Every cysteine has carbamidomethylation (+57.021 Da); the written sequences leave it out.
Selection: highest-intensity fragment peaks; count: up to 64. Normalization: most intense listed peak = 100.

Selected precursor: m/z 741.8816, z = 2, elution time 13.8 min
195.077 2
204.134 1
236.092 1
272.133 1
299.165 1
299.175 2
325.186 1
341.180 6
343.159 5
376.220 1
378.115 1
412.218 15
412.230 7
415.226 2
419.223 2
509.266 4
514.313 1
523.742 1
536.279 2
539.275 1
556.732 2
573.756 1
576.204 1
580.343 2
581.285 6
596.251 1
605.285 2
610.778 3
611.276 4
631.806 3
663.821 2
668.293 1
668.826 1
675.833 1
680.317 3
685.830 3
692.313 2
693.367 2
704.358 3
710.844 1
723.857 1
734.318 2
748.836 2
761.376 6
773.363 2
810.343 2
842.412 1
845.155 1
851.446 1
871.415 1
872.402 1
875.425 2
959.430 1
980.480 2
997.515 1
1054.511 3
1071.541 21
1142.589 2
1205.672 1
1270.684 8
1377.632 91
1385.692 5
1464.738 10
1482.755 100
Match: PDKAPVNGAEQTQK [near certain]
Calculated mass: 1481.7474 Da
Matched intensity: 49%
Bond coverage: 10 of 13
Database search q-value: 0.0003
Source protein: Tight junction protein 1 (Tjp1, P39447)
Residues: 1502-1515
Observed mass: 1481.749 Da
Residues the ladder does not order: A9-Q11, T12-Q13
Peaks accounted for: 1482.755 precursor, 1071.541 y10, 412.218 b4, 1270.684 y12, 341.180 b3, 761.376 y7, 1385.692 y13, 509.266 b5, 704.358 y6, 1054.511 y10-NH3, 1142.589 y11, 875.425 y8, 536.279 y10^2+, 693.367 y13^2+, 195.077 b2-H2O, 668.826 b13^2+, 376.220 y3

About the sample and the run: The sample was obtained from Mus musculus. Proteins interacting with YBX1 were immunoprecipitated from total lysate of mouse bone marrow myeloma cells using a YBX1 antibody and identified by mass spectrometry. Recorded for this sample: material: bone marrow myeloma cells; treatment: immunoprecipitation with anti-YBX1 antibody; extract: YBX1 immunoprecipitate, in-gel trypsin digest. Enzyme used for proteolysis: trypsin. Note that the data were acquired on Q Exactive HF with CID fragmentation.